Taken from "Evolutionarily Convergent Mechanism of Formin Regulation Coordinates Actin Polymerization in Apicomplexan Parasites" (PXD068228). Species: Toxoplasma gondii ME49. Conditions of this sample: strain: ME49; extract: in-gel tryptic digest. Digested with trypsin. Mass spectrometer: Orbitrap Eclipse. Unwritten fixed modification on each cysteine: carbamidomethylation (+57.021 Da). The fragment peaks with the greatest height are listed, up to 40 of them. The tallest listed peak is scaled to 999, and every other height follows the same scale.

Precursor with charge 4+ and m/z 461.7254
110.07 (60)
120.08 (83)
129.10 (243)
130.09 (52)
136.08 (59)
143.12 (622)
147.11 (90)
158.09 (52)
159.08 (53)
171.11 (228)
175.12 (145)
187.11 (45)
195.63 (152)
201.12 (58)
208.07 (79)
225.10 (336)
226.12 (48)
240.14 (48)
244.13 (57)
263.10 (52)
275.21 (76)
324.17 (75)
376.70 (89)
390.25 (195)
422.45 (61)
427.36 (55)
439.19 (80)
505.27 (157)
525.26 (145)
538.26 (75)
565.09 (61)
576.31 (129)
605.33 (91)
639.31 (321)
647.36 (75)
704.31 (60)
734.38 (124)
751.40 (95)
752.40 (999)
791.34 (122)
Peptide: SHVDVEKDAESAADSKR (prob. 99%)
Mods: none
Elemental formula: C74H122N24O31
Bonds covered: 9 of 16
From protein: TFIIS N-terminal domain-containing protein (TGME49_269710, S8EY76)
Protein's organism: Toxoplasma gondii
Residues the ladder does not order: S1-H2, E6-E10, S11-A12, S15-K16
Ions assigned: 225.10 (b2), 390.25 (y3), 505.27 (y4), 195.63 (y3++), 175.12 (y1), 576.31 (y5), 734.38 (y7), 439.19 (b4), 324.17 (b3), 538.26 (b5), 110.07 (Imm-H), 158.09 (y1-NH3)